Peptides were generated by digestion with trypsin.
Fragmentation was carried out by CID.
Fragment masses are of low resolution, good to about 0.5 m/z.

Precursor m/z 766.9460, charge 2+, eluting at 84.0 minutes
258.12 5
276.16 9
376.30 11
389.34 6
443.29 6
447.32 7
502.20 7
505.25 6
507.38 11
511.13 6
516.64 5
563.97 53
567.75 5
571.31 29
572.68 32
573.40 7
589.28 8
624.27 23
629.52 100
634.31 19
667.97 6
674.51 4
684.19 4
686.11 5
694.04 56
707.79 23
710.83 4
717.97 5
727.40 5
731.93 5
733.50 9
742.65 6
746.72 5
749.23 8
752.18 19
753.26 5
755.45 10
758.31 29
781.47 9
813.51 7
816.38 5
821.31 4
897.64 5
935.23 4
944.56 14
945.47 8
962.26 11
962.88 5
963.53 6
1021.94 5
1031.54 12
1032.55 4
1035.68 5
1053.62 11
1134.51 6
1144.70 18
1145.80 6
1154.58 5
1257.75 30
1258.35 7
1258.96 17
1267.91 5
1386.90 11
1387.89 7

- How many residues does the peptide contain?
  Length: 11 residues.

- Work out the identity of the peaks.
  {"276.16": "y2 +EQ", "502.20": "y4 +LL", "589.28": "y5 +S", "752.18": "y6 +Y", "571.31": "b3 +[TMT6plex]-IEV", "781.47": "b5 +PL", "944.56": "b6 +Y", "1031.54": "b7 +S", "1144.70": "b8 +L", "1257.75": "b9 +L", "1386.90": "b10 +E", "258.12": "y2-18", "753.26": "y6 iso1", "1032.55": "b7 iso1", "1145.80": "b8 iso1", "1387.89": "b10 iso1"}

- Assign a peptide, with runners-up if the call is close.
  [TMT6plex]-IEVPLYSLLEQ
Probability: 0.90